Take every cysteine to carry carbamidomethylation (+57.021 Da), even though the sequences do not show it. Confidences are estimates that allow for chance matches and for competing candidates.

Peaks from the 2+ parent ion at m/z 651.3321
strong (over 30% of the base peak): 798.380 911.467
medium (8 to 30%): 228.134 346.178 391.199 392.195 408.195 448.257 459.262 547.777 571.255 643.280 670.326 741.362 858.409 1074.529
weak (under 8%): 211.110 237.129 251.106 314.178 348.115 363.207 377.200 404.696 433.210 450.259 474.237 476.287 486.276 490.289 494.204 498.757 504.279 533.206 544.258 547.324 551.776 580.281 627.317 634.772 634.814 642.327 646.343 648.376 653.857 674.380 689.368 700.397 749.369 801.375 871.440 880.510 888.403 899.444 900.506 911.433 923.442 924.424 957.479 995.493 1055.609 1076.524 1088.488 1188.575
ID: INYLGAVYCTK (99%)
Molecular formula: C59H92N14O17S
Theoretical neutral mass: 1300.6486 Da
Mass error: +0.8 ppm
Intensity explained: 56%
Cleavages seen: 8 of 10
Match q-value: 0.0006
Measured neutral mass: 1300.650 Da
Order not shown by the fragments: C9-K11
Peaks accounted for:
| m/z | ion |
|---|---|
| 408.20 | y3 |
| 571.26 | y4 |
| 670.33 | y5 |
| 741.36 | y6 |
| 798.38 | y7 |
| 911.47 | y8 |
| 1074.53 | y9 |
| 1188.58 | y10 |
| 228.13 | b2 |
| 391.20 | b3 |
| 504.28 | b4 |
| 211.11 | b2-NH3 |
| 486.28 | b4-H2O |
| 363.21 | a3 |
| 476.29 | a4 |
| 642.33 | parent-H2O 2+ |
| 494.20 | AVYC internal |

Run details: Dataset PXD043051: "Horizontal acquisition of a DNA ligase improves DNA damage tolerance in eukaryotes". The sample analysed here came from Adineta vaga. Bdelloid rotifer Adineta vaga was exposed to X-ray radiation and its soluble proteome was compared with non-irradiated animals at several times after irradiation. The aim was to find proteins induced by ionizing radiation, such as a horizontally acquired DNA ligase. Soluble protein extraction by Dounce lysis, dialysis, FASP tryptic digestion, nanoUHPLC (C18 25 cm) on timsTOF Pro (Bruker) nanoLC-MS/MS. Experimental condition: material: whole animal soluble protein extract. Protease: trypsin. Instrument of acquisition: timsTOF Pro.